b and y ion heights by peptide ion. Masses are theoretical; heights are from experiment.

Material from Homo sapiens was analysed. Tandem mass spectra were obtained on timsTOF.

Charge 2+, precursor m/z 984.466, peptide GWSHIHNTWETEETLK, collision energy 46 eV
- 260.20(0.63) y2
- 361.24(1.00) y3
- 468.20(0.97) b4
- 490.29(0.73) y4
- 581.28(0.85) b5
- 718.34(0.66) b6
- 832.38(0.27) b7
- 1119.51(0.87) b9
- 1136.55(0.48) y9
- 1387.65(0.57) y11
- 1500.73(0.15) y12

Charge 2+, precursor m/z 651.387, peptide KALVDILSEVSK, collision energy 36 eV
- 313.22(0.41) b3
- 333.21(0.41) y3
- 412.29(0.29) b4
- 462.26(0.24) y4
- 527.32(0.44) b5
- 549.29(0.55) y5
- 640.40(0.35) b6
- 662.37(1.00) y6
- 753.49(0.27) b7
- 775.46(0.25) y7
- 840.52(0.16) b8
- 890.48(0.20) y8
- 969.56(0.48) b9
- 989.55(0.31) y9
- 1068.63(0.11) b10
- 1102.64(0.43) y10
- 1173.67(0.42) y11

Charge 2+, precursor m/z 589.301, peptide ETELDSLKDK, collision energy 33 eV
- 390.23(0.32) y3
- 473.22(0.48) b4
- 503.32(0.27) y4
- 590.35(0.55) y5
- 675.28(0.12) b6
- 705.38(1.00) y6
- 818.46(0.51) y7
- 916.46(0.34) b8
- 947.50(0.44) y8
- 1048.55(0.23) y9

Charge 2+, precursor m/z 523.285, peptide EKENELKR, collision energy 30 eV
- 303.21(0.54) y2
- 387.19(0.62) b3
- 416.30(0.44) y3
- 501.23(0.51) b4
- 545.34(0.34) y4
- 659.38(0.30) y5
- 788.43(1.00) y6
- 871.45(0.07) b7
- 916.52(0.23) y7